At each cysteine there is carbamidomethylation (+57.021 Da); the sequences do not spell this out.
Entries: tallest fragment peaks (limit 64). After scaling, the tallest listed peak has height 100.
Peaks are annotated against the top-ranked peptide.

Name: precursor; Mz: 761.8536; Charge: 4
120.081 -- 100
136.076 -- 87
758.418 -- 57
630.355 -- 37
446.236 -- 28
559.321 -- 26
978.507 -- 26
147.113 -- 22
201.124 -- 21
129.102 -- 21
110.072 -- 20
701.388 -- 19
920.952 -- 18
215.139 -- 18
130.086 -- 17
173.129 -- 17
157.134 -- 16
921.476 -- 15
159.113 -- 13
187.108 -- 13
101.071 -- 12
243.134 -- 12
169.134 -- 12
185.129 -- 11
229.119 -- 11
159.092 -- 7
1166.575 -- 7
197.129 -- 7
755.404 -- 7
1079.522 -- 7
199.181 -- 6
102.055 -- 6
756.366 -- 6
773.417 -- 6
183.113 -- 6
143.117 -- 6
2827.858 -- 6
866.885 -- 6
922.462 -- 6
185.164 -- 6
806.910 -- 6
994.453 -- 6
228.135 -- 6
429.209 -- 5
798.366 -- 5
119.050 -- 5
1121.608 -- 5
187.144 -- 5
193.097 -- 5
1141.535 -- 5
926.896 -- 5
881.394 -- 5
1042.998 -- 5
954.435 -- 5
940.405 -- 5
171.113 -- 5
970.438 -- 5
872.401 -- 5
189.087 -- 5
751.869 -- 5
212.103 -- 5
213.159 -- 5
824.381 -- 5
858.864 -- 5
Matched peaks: 147.113 y1, 446.236 y4, 559.321 y5, 630.355 y6, 701.388 y7, 758.418 y8, 921.476 y9, 978.507 y10, 1166.575 y12, 129.102 y1-H2O, 130.086 y1-NH3, 201.124 y2-NH3, 429.209 y4-NH3, 143.117 internal LG-CO, 157.134 internal AI-CO, 171.113 internal LG, 185.129 internal AI, 189.087 internal ST, 215.139 internal LE-CO, 228.135 internal NL, 243.134 internal LE, 102.055 E immonium, 120.081 F immonium, 136.076 Y immonium
Rank 1: [Carbamyl]-DDDANLERVCLLGCGFSTGYGAAINNAK
Estimated confidence: high, 90%
Runners-up: none found
Modifications: carbamylation on the N-terminus
Molecular formula: C126H198N38O46S2
Bonds covered: 9 of 27
From protein: All-trans-retinol dehydrogenase [NAD(+)] ADH4 (ADH4, P08319)
Location: 167-194
Organism: Homo sapiens
Measured neutral mass: 3043.385 Da
Order not fixed by the main ion series: D1-F16, S17-T18, N25-A27

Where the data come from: The biological source of the sample is Homo sapiens. Sample details: method: Q Exactive, LC-MS/MS. Note that fragmentation was by HCD.